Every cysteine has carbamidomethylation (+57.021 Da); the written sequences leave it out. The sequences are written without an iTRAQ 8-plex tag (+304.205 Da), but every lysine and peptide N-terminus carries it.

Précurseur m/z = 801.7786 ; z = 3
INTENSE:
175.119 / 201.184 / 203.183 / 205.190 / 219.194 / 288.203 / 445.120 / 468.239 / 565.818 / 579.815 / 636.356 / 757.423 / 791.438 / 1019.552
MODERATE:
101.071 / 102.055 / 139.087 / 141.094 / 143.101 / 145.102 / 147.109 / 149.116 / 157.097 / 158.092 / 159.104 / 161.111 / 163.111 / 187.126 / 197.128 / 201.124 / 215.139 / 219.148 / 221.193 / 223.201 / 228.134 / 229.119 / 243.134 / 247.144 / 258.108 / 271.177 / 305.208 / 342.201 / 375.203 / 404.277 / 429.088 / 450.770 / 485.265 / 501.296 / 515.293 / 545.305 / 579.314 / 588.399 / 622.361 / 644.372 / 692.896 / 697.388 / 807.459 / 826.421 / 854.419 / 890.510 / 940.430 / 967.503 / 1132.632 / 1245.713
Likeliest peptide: M[+31.9898]KEEIIEVFVQELR (0.90)
Elemental formula: C93[13C]14H179N25[15N]2O32S
Theoretical neutral mass: 2402.3341 Da
Precursor mass error: -8.4 ppm
Bond coverage: 12 of 13
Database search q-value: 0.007
Neutral mass: 2402.314 Da
Order not fixed by the main ion series: Q11-E12
Fragment annotation: 175.119 y1 | 288.203 y2 | 545.305 y4 | 644.372 y5 | 791.438 y6 | 890.510 y7 | 1019.552 y8 | 1132.632 y9 | 1245.713 y10 | 468.239 b1 | 450.770 b2^2 | 515.293 b3^2 | 579.815 b4^2 | 636.356 b5^2 | 692.896 b6^2 | 757.423 b7^2 | 158.092 y1-NH3 | 271.177 y2-NH3 | 201.124 internal EV-CO | 215.139 internal EI-CO | 219.148 internal VF-CO | 228.134 internal VQ | 229.119 internal EV | 243.134 internal EI | 247.144 internal VF | 258.108 internal QE | 342.201 internal IEV | 375.203 internal FVQ | 485.265 internal EEII | 101.071 imm(Q) | 102.055 imm(E) | 305.208 cleaved tag

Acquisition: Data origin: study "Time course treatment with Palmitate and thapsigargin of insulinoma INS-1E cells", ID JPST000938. organism=Rattus rattus. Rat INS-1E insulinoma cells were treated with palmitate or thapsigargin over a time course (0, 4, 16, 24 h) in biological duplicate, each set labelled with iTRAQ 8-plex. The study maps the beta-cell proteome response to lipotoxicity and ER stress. The sample: material: INS-1E insulinoma cells; strain: INS-1E. Enzyme used for proteolysis: trypsin. Instrument: LTQ Orbitrap Velos (fragmentation by HCD).